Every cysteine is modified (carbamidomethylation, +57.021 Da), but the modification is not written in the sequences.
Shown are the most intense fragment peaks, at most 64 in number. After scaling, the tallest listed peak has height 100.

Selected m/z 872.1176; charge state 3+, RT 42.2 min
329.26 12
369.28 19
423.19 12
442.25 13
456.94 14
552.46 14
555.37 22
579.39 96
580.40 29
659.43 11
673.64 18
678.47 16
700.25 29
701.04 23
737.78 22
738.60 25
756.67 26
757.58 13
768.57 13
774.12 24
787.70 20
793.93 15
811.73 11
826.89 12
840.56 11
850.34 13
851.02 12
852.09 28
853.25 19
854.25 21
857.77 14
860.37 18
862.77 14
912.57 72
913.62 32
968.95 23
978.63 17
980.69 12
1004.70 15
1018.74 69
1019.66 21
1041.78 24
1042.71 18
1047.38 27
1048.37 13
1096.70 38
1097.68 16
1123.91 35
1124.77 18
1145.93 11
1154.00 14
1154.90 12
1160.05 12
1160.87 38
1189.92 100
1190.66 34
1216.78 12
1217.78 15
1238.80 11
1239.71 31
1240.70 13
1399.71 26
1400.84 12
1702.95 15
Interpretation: HVADVHTDIDLEEVEPHVPLPPR
Estimated confidence: 0.90
PTMs: none; Chemical formula: C116H180N32O37; Theoretical neutral mass: 2613.3187 Da; Precursor error: +4.7 ppm; Bonds covered: 14 of 22; Protein: REH2-associated factor 1 (H2F1, Q585P3); Residues: 142-164; Observed mass: 2613.331 Da; Order taken from the database: H1-V2, T7-D10, P16-H17, P19-L20, P21-R23
Labelled peaks:
329.26 12 unassigned
369.28 19 y3
423.19 12 b4
442.25 13 unassigned
456.94 14 y8++
552.46 14 b10++
555.37 22 unassigned
579.39 96 y5
580.40 29 y5 isotope
659.43 11 b6
673.64 18 b12++
678.47 16 y6
700.25 29 y12++
701.04 23 unassigned
737.78 22 b13++
738.60 25 unassigned
756.67 26 y13++
757.58 13 unassigned
768.57 13 unassigned
774.12 24 unassigned
787.70 20 unassigned
793.93 15 unassigned
811.73 11 unassigned
826.89 12 unassigned
840.56 11 unassigned
850.34 13 unassigned
851.02 12 unassigned
852.09 28 b15++
853.25 19 unassigned
854.25 21 unassigned
857.77 14 unassigned
860.37 18 unassigned
862.77 14 unassigned
912.57 72 y8
913.62 32 y8 isotope
968.95 23 b17++
978.63 17 y17++
980.69 12 unassigned
1004.70 15 unassigned
1018.74 69 b18++
1019.66 21 unassigned
1041.78 24 y9
1042.71 18 y9 isotope
1047.38 27 y18++
1048.37 13 unassigned
1096.70 38 y19++
1097.68 16 unassigned
1123.91 35 b20++
1124.77 18 unassigned
1145.93 11 unassigned
1154.00 14 y20++
1154.90 12 unassigned
1160.05 12 unassigned
1160.87 38 unassigned
1189.92 100 y21++
1190.66 34 unassigned
1216.78 12 b11
1217.78 15 unassigned
1238.80 11 unassigned
1239.71 31 unassigned
1240.70 13 unassigned
1399.71 26 unassigned
1400.84 12 unassigned
1702.95 15 b15

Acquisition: The origin of the sample is Trypanosoma brucei brucei TREU927. Reduction (TCEP), alkylation (iodoacetamide), Lys-C and trypsin digestion, Sep-Pak tC18 cleanup; LC-MS/MS on LTQ Orbitrap Elite, 120,000 resolution MS1, ion trap fragmentation. The sample: strain: TREU927; material: affinity-purified mitoribosomal small subunit assembly intermediate. The protease here was trypsin. The experiment used LTQ Orbitrap Elite as its mass spectrometer. Fragments were measured at unit resolution, so match them within 0.5 m/z.